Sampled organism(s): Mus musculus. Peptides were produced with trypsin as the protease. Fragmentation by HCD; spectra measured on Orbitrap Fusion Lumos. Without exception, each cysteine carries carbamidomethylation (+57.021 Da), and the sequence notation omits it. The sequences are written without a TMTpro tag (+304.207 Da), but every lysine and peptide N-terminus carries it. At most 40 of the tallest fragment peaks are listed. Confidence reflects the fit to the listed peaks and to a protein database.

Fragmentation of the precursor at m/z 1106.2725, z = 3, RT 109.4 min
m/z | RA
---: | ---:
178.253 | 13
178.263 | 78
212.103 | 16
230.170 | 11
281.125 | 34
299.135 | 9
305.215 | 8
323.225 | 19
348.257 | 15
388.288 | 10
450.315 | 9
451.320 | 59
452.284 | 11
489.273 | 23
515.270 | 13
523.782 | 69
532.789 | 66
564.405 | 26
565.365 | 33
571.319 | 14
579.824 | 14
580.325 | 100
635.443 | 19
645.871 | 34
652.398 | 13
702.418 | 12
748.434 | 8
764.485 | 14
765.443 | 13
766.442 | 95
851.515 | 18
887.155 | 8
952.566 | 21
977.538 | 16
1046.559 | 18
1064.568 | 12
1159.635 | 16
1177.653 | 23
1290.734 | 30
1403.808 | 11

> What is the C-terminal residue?
It is lysine (K).

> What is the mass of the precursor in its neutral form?
3315.796 Da; that is (m/z − 1.00728) times 3.

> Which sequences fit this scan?
#1 FISNPNSIILAVTAANTDM(ox)ATSEALK, secure, 99%

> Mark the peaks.
  212.103 internal-NP
  281.125 internal-SNP-H2O
  299.135 internal-SNP
  305.215 tag ion
  451.320 y1
  452.284 b1
  564.405 y2
  565.365 b2
  635.443 y3
  652.398 b3
  748.434 b4-H2O
  764.485 y4
  766.442 b4
  851.515 y5
  952.566 y6
  977.538 b6
  1046.559 b7-H2O
  1064.568 b7
  1159.635 b8-H2O
  1177.653 b8
  1290.734 b9
  1403.808 b10

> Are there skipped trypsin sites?
There are none.

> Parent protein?
Dynamin-1-like protein (Dnm1l, Q8K1M6), residues 173 to 198.

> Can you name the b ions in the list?
b1, b2, b3, b4, b6, b7, b8, b9 and b10.